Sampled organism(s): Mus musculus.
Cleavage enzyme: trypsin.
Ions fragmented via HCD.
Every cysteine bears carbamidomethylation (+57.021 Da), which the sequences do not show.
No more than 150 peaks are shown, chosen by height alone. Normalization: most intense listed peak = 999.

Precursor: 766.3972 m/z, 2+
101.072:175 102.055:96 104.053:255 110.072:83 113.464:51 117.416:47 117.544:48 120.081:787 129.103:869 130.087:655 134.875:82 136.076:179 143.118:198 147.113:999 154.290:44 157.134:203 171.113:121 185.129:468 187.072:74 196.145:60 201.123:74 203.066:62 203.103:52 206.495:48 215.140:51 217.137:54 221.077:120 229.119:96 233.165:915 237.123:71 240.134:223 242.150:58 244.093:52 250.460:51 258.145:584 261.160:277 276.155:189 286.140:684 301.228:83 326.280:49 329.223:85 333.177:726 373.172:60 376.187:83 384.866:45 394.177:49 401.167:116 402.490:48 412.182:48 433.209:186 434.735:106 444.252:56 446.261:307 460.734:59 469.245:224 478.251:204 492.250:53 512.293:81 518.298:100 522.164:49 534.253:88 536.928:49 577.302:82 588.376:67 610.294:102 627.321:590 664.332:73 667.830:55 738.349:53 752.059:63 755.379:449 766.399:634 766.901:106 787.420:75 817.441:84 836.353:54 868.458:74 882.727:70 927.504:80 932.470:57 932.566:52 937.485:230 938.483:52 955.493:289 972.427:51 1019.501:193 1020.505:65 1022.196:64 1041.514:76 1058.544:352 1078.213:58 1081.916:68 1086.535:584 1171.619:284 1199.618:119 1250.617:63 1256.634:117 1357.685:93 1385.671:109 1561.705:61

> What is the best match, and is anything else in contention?
RGLNADQLSMLGEK - 0.99

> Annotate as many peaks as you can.
immonium Q: 101.072
immonium E: 102.055
immonium M: 104.053
y1-H2O: 129.103
y1-NH3: 130.087
internal GL-CO: 143.118
y1: 147.113
internal GL: 171.113
internal AD: 187.072
internal LS: 201.123
internal QL: 242.150
internal DQ: 244.093
y2-H2O: 258.145
y2: 276.155
y3: 333.177
b8 2+: 434.735
y4: 446.261
b9-H2O 2+: 469.245
b9 2+: 478.251
b5: 512.293
y5: 577.302
b6-NH3: 610.294
b6: 627.321
y6: 664.332
b7-NH3: 738.349
b7: 755.379
p 2+: 766.399
p 2+ iso1: 766.901
b8: 868.458
a9: 927.504
b9-H2O: 937.485
b9-H2O iso1: 938.483
b9: 955.493
a10: 1058.544
b10: 1086.535
a11: 1171.619
b11: 1199.618
b12: 1256.634
y13-H2O: 1357.685

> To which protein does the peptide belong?
Signal transducer and activator of transcription 1 (Stat1, P42225), residues 512 to 525.

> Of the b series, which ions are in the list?
b5, b6, b7, b8, b9, b10, b11 and b12.

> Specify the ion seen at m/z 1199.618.
Peak m/z 1199.618 -> b11: the first 11 residues (RGLNADQLSML), charge 1+.

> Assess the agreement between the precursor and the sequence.
theoretical_mz=766.3985; error=-1.7 ppm.